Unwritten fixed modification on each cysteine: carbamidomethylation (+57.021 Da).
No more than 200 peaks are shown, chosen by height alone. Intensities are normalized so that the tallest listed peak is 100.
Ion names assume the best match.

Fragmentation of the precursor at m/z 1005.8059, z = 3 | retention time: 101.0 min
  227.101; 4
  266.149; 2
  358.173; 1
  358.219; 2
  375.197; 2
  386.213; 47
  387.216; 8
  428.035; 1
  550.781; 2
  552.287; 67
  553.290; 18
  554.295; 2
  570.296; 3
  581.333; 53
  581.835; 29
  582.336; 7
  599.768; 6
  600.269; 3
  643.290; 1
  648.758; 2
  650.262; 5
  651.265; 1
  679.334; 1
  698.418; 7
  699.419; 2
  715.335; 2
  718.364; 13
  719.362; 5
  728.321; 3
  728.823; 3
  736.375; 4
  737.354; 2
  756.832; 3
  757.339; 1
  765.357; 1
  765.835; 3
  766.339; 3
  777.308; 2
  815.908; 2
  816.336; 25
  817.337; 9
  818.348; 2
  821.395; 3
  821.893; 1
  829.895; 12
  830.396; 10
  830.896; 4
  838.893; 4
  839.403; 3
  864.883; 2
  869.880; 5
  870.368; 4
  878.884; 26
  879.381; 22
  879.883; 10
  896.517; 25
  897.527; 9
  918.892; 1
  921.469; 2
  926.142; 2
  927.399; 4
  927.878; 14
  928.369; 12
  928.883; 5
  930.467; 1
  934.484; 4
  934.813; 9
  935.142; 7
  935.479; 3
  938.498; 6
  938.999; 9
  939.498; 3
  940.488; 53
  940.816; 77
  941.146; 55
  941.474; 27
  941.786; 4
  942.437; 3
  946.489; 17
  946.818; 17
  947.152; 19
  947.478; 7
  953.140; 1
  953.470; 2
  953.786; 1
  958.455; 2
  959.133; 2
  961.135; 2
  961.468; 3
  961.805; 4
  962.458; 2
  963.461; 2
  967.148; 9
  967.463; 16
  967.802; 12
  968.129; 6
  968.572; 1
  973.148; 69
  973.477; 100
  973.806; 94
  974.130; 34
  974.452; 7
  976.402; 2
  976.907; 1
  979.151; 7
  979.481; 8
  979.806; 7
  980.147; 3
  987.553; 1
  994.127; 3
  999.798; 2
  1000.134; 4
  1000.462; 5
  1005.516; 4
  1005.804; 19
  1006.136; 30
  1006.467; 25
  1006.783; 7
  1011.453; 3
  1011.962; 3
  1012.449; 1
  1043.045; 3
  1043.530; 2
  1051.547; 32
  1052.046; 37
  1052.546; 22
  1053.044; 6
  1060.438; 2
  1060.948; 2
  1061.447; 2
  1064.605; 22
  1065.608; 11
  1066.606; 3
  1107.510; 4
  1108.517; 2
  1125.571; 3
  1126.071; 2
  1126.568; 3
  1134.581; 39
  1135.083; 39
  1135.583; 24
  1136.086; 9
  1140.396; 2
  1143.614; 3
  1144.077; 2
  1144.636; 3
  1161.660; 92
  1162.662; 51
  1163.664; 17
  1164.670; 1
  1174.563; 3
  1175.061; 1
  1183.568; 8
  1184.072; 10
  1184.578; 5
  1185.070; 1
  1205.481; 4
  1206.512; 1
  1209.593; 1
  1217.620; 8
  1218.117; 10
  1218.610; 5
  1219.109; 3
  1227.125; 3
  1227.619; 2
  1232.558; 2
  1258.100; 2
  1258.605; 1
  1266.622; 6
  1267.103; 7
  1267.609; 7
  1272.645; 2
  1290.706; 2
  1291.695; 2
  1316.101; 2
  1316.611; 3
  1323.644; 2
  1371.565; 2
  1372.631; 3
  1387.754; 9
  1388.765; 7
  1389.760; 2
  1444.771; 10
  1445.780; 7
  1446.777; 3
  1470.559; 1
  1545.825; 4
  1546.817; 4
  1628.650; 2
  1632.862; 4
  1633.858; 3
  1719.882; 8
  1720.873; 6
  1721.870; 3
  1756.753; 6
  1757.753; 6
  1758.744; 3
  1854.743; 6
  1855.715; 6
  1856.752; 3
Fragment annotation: 227.101 internal PE, 266.149 internal PPA, 358.173 y3-17, 358.219 a4, 375.197 y3, 386.213 b4, 387.216 b4 13C, 552.287 b6-98, 553.290 b6-98 13C, 554.295 b6-98 13C2, 581.333 y11^2, 581.835 y11^2 13C, 582.336 y11^2 13C2, 599.768 b11-98^2, 600.269 b11-98^2 13C, 643.290 b12-98^2, 648.758 b11^2, 650.262 b6, 651.265 b6 13C, 698.418 y6, 699.419 y6 13C, 765.835 b15-98^2, 766.339 b15-98^2 13C, 777.308 b14-18^2, 816.336 b8-98, 817.337 b8-98 13C, 878.884 b17-98^2, 879.381 b17-98^2 13C, 879.883 b17-98^2 13C2, 896.517 y8, 897.527 y8 13C, 927.399 b18-98^2, 927.878 b17^2, 938.498 y18^2, 938.999 y18^2 13C, 939.498 y18^2 13C2, 973.148 p-98^3, 973.477 p-98^3 13C, 973.806 p-98^3 13C2, 976.402 b18^2, 976.907 b18^2 13C, 999.798 p-18^3, 1000.134 p-17^3, 1000.462 p-17^3 13C, 1005.804 p^3, 1006.136 p^3 13C, 1006.467 p^3 13C2, 1011.453 b20-98^2, 1011.962 b20-98^2 13C, 1051.547 y20^2, 1052.046 y20^2 13C, 1052.546 y20^2 13C2, 1053.044 y20^2 13C3, 1060.438 b20^2, 1060.948 b20^2 13C, 1061.447 b20^2 13C2, 1064.605 y10, 1065.608 y10 13C, 1066.606 y10 13C2, 1134.581 y22-98^2, 1135.083 y22-98^2 13C, 1135.583 y22-98^2 13C2, 1136.086 y22-98^2 13C3, 1140.396 b10, 1144.636 y11-17, 1161.660 y11, 1162.662 y11 13C, 1163.664 y11 13C2, 1164.670 y11 13C3, 1174.563 y22-18^2, 1175.061 y22-18^2 13C, 1183.568 y22^2, 1184.072 y22^2 13C, 1184.578 y22^2 13C2, 1185.070 y22^2 13C3, 1266.622 y24-98^2, 1290.706 y12, 1387.754 y13, 1388.765 y13 13C, 1389.760 y13 13C2, 1444.771 y14, 1445.780 y14 13C, 1446.777 y14 13C2, 1470.559 b13, 1545.825 y15, 1546.817 y15 13C, 1628.650 b15, 1632.862 y16, 1633.858 y16 13C, 1719.882 y17, 1720.873 y17 13C, 1721.870 y17 13C2, 1756.753 b17-98, 1757.753 b17-98 13C, 1758.744 b17-98 13C2, 1854.743 b17
Best candidate: SAARPS[Phospho]PS[Phospho]PERSSTGPEPPAPTPLLAER - 0.99
Mods: phosphorylation on S6 and phosphorylation on S8
Elemental formula: C122H201N37O48P2
Monoisotopic mass: 3014.3900 Da
Error: +1.9 ppm
Share of listed intensity explained: 67%
Cleavages seen: 15 of 27
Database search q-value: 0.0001
Measured neutral mass: 3014.396 Da

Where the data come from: Species in the dataset: Macaca mulatta and Rattus norvegicus. Conditions of this sample: material: dorsolateral prefrontal cortex; time: 28.6 years of age; age group: aged; extract: heat-stable fraction, TiO2 phosphopeptide enrichment. The proteins underwent trypsin digestion. Acquisition was done on Q Exactive.